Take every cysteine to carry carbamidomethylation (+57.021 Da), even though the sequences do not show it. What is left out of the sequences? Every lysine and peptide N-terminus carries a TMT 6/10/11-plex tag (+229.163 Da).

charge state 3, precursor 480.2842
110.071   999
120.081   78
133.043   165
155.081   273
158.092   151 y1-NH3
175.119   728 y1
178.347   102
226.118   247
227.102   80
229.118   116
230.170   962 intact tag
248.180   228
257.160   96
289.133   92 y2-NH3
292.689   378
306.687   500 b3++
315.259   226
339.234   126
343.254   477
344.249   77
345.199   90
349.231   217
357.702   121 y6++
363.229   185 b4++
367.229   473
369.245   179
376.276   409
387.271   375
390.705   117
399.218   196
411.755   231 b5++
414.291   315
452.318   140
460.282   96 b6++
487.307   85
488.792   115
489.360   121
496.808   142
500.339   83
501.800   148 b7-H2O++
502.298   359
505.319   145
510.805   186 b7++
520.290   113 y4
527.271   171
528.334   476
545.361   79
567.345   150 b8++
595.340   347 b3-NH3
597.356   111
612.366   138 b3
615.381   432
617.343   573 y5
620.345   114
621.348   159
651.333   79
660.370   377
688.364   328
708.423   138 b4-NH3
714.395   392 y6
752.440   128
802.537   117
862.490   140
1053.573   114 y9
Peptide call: RPELPPTLMR
Reliability: almost certain
PTMs: only the fixed ones; Molecular formula: C61[13C]4H112N17[15N]O16S; Monoisotopic mass: 1437.8329 Da; Precursor error: -1.5 ppm; Protein's organism: Homo sapiens; Neutral mass: 1437.831 Da; Stretches of unproven order: P2-E3
Likely co-fragmented peptide: LANCHLDLVR, 3+, precursor 480.60. Ions: 387.271 is y3, 414.291 is b2, 502.298 is y4, 528.334 is b3, 615.381 is y5, 688.364 is b4, 752.440 is y6

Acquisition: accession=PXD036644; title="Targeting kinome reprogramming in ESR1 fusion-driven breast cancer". Organisms in this study: Homo sapiens and Mus musculus. The study profiles proteome, phosphoproteome and enriched kinome of estrogen receptor-positive breast cancer patient-derived xenograft tumors, including ESR1 fusion-driven models, to find kinase reprogramming that could be targeted. Tumors were compared in multiplexed TMT experiments with deep fractionation and by targeted kinobead assays. Sample details: material: patient-derived xenograft tumor; clinical group: ER-positive breast cancer; fraction: 05. Proteins were cut into peptides with trypsin. Instrument: LTQ Orbitrap (fragmentation by HCD).